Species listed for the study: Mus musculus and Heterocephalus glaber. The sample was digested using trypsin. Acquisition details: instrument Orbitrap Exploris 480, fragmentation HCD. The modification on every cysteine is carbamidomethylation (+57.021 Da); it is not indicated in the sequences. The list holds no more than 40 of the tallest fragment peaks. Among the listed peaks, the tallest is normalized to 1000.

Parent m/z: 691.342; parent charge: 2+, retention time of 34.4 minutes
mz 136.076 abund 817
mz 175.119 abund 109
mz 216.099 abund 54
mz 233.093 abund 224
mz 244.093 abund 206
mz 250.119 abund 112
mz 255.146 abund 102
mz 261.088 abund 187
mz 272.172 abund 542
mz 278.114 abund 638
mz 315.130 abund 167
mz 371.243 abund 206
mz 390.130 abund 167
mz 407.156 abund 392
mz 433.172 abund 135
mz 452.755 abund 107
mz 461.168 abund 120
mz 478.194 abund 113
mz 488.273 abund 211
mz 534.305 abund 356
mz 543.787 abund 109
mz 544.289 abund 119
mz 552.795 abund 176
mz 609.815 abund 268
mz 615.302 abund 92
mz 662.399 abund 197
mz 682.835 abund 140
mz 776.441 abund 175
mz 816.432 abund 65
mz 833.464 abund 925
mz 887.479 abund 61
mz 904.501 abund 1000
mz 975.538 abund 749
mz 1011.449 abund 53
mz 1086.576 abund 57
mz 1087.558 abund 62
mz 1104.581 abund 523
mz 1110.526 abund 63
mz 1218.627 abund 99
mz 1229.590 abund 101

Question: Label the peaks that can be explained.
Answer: 175.119 [y1 +R]; 272.172 [y2 +P]; 371.243 [y3 +V]; 534.305 [y4 +Y]; 662.399 [y5 +K]; 776.441 [y6 +N]; 833.464 [y7 +G]; 904.501 [y8 +A]; 452.755 [y8++]; 975.538 [y9 +A]; 488.273 [y9++]; 1104.581 [y10 +E]; 552.795 [y10++]; 1218.627 [y11 +N]; 609.815 [y11++]; 278.114 [b2 +YN]; 407.156 [b3 +E]; 478.194 [b4 +A]; 1011.449 [b9]; 1110.526 [b10 +V]; 255.146 [y2-NH3]; 816.432 [y7-NH3]; 887.479 [y8-NH3]; 1086.576 [y10-H2O]; 1087.558 [y10-NH3]; 543.787 [y10-H2O++]; 261.088 [b2-NH3]; 390.130 [b3-NH3]; 461.168 [b4-NH3]; 250.119 [a2]; 682.835 [prec-NH3++]; 216.099 [NE-CO internal]; 244.093 [NE internal]; 315.130 [NEA internal]; 136.076 [imm. Y]; 544.289 [y10-H2O++ isotope]

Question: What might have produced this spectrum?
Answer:
- YNEAAGNKYVPR, strong

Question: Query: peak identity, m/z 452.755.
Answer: m/z 452.755, ion y8++, the last 8 residues (AGNKYVPR), charge 2+.

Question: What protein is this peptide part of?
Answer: Tubulin beta-2A chain (Tubb2a, Q7TMM9, Mus musculus), residues 51 to 62 (other genes whose proteins hold it: 1).

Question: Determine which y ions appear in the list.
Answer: y1, y2, y3, y4, y5, y6, y7, y8, y9, y10 and y11.

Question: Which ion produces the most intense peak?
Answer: The peak at m/z 904.501 belongs to y8, i.e. the last 8 residues (AGNKYVPR), charge 1+.